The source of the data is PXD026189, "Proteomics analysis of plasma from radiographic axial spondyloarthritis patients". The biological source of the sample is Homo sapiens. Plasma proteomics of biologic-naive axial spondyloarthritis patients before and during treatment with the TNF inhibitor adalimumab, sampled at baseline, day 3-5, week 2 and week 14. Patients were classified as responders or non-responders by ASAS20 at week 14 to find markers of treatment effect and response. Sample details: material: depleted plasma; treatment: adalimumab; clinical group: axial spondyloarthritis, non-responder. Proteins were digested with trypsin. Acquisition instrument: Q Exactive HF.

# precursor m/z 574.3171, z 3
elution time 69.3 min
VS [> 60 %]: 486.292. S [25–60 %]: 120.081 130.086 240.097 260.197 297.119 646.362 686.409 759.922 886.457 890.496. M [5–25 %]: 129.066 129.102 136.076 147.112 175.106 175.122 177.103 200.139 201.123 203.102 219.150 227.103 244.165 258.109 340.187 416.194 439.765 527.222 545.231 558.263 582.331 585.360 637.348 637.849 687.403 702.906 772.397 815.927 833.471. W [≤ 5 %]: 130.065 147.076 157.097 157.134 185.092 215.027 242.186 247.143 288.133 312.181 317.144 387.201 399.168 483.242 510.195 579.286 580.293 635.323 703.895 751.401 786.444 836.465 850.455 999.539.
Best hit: TTNIQGIN[+0.9840]LLFSSRR
Confidence: medium
What each peak is:
Imm-F: 120.081
a2: 175.106
y1: 175.122
b2-H2O: 185.092
b2: 203.102
b3: 317.144
y7 2+: 439.765
y10 2+: 582.331
y5-NH3: 635.323
y11-H2O 2+: 637.348
y11-NH3 2+: 637.849
y11 2+: 646.362
y12 2+: 702.906
y13-NH3 2+: 751.401
y13 2+: 759.922